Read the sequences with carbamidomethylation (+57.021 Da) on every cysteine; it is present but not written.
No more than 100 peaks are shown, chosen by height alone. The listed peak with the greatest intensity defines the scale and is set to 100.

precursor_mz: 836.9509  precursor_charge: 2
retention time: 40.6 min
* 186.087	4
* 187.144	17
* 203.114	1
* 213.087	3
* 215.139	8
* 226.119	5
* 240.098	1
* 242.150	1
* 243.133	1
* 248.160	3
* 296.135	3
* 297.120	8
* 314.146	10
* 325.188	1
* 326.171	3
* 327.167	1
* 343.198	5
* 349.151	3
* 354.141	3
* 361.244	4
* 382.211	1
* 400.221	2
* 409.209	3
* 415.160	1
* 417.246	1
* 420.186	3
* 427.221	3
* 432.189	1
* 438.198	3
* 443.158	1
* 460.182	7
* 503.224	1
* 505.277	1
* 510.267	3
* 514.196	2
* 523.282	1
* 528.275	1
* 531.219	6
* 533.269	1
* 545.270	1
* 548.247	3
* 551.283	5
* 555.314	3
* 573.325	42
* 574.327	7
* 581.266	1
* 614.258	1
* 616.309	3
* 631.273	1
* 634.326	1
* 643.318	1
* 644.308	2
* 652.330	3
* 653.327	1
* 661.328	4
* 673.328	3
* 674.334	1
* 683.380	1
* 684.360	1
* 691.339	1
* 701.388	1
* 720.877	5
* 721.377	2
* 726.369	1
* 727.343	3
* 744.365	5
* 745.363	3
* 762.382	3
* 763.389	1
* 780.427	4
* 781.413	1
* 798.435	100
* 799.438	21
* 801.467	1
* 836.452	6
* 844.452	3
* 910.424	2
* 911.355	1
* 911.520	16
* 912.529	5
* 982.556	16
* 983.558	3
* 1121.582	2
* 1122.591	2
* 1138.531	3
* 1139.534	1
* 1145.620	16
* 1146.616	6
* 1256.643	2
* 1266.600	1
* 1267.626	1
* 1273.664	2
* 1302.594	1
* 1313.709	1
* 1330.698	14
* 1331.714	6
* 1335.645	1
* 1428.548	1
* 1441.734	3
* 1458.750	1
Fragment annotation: y2 248.160 | y3 361.244 | y5 573.325 | y6 701.388 | y7 798.435 | y8 911.520 | y9 982.556 | y10 1145.620 | y11 1273.664 | y12 1330.698 | y13 1458.750 | b2 215.139 | b3 343.198 | b4 400.221 | b5 528.275 | b6 691.339 | b7 762.382 | y5-H2O 555.314 | y6-H2O 683.380 | y6-NH3 684.360 | y7-H2O 780.427 | y7-NH3 781.413 | y11-NH3 1256.643 | y13-NH3 1441.734 | y13-H2O^2+ 720.877 | b3-H2O 325.188 | b3-NH3 326.171 | b4-H2O 382.211 | b5-H2O 510.267 | b6-H2O 673.328 | b7-H2O 744.365 | a2 187.144 | int(QG) 186.087 | int(PD) 213.087 | int(PQ) 226.119 | int(IQ) 242.150 | int(QGQ) 314.146 | int(GQY) 349.151 | int(GQYA) 420.186 | int(PDLT) 427.221 | int(PQPD) 438.198 | int(PQPDL) 551.283 | int(PQPDLT) 652.330 | y5 iso1 574.327 | int(PQPDLT) iso1 653.327 | b6-H2O iso1 674.334 | y13-H2O^2+ iso1 721.377 | b7-H2O iso1 745.363 | b7 iso1 763.389 | y7 iso1 799.438 | y8 iso1 912.529 | y9 iso1 983.558 | y10 iso1 1146.616
Peptide call: TIQGQYAIPQPDLTK
Confidence: 0.99
Modified residues: none
Calculated mass: 1671.8832 Da
Precursor error: +2.4 ppm
Explained intensity: 79%
Source protein: Poly(rC)-binding protein 2 (PCBP2, Q15366)
Location: 231-245
Protein's organism: Homo sapiens
Precursor neutral mass: 1671.887 Da
Residues the ladder does not order: T1-I2, P11-D12, T14-K15

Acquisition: The specimen is from Homo sapiens. A methods benchmark asking whether a fast online 2D SCX-RP UHPLC-MS/MS workflow can match or beat long-gradient 1D RP UHPLC-MS/MS for proteome coverage, given total analysis time and sample amount. A human cell lysate digest was analysed by 1D runs with gradients from 45 to 600 min in triplicate, and by 2D runs with short or long gradients over SCX salt-step fractions. Sample details: run type: fraction series; material: cell lysate tryptic digest; method: 2D SCX-RP UHPLC-MS/MS, short gradients; fraction: SCX 10 mM salt step. Frag. method: HCD.